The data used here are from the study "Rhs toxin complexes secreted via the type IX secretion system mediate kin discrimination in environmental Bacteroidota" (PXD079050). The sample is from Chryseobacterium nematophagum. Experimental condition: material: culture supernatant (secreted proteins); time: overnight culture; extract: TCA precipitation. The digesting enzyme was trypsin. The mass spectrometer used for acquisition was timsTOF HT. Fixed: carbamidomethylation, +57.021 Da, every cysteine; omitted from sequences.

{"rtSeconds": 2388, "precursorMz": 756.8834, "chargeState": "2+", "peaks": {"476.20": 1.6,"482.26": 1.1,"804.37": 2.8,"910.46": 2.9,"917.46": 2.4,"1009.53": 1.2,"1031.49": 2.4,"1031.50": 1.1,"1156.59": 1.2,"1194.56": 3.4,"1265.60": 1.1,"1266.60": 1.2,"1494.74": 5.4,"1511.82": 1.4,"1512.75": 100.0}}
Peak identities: -
Likeliest peptide: not identified
Precursor neutral mass: 1511.752 Da